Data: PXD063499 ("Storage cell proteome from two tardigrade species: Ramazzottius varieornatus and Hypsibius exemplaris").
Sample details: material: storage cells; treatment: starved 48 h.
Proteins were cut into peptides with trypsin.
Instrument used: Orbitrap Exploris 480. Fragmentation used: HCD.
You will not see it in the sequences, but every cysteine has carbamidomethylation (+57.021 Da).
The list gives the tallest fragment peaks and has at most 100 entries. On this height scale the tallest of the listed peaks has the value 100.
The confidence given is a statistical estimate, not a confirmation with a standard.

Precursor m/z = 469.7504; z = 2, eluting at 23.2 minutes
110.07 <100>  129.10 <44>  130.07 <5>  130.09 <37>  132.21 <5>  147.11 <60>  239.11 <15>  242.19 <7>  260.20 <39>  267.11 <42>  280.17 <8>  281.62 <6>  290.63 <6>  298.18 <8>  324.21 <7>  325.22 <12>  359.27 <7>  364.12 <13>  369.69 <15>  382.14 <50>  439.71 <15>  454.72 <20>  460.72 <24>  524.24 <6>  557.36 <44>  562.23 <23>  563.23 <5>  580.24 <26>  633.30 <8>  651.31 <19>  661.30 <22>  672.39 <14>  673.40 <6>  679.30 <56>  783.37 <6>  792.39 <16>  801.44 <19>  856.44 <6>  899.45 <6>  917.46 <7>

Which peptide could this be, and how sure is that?
HEDPTVLK (prob. 0.99)

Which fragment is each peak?
110.07  imm(H)
129.10  y1-18
130.09  y1-17
147.11  y1
239.11  a2
242.19  y2-18
260.20  y2
267.11  b2
280.17  internal PTV-18
281.62  b5-18^2+
290.63  b5^2+
298.18  internal PTV
359.27  y3
364.12  b3-18
382.14  b3
557.36  y5
562.23  b5-18
580.24  b5
651.31  a6
661.30  b6-18
672.39  y6
679.30  b6
792.39  b7
801.44  y7

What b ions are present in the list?
b2, b3, b5, b6 and b7.